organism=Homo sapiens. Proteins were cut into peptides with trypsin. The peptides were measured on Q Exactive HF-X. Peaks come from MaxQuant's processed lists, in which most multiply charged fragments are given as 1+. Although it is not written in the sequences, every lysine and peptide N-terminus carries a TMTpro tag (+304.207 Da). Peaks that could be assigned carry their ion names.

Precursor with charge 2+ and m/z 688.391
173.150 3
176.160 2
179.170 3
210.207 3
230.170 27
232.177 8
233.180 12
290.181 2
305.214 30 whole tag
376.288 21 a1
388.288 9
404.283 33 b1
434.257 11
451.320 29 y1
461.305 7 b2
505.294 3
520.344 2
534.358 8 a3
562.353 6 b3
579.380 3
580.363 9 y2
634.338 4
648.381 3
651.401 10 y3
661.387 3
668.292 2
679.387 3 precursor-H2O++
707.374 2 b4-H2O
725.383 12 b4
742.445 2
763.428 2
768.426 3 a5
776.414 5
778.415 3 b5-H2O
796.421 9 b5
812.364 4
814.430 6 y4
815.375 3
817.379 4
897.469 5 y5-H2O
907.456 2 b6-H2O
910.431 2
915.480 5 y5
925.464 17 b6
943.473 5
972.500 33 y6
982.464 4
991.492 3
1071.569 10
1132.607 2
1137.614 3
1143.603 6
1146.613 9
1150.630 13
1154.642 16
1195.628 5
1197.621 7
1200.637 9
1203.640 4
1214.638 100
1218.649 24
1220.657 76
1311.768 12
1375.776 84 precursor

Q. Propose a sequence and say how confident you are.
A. VGTM(diox)AEK - probable

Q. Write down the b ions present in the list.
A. b1, b2, b3, b4, b5 and b6.

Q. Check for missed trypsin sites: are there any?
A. No site was missed.

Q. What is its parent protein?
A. Isoform 4 of Four and a half LIM domains protein 1 (FHL1, Q13642-4), residues 27 to 33; it is shared, with other genes numbering 1.